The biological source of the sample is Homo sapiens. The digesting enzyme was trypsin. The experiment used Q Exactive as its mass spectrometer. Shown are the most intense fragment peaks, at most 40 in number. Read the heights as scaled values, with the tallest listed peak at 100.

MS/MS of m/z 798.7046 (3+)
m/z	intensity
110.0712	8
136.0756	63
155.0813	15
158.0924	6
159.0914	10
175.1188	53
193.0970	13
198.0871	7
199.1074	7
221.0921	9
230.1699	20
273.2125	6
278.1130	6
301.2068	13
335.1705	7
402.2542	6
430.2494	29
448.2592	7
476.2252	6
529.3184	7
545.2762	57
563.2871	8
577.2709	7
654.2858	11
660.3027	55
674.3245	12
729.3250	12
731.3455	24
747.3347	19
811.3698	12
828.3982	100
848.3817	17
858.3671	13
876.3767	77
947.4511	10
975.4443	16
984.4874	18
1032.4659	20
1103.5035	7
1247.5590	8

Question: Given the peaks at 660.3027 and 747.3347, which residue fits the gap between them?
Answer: Gap of 87.0320 observed, consistent with residue mass 87.0320 for serine (S).

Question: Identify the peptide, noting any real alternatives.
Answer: [TMT6plex]-AEN[Deamidated]N[Deamidated]SEVGASGYGVPGPTWDR (99%)

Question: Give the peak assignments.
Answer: immonium Y 136.0756; int PG 155.0813; y1-NH3 158.0924; immonium W 159.0914; y1 175.1188; int GY-CO 193.0970; int PT 199.1074; int GY 221.0921; cleaved tag 230.1699; a1 273.2125; int GYG 278.1130; b1 301.2068; a2 402.2542; b2 430.2494; y3 476.2252; b3 545.2762; y4 577.2709; int PGPTWD 654.2858; b4 660.3027; y5 674.3245; b5-H2O 729.3250; y6 731.3455; b5 747.3347; y7-NH3 811.3698; y7 828.3982; a6 848.3817; b6-H2O 858.3671; b6 876.3767; a7 947.4511; b7 975.4443; y9 984.4874; b8 1032.4659; b9 1103.5035; b11 1247.5590

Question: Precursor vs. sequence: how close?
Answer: The error is -2.3 ppm, given a calculated m/z of 798.7064.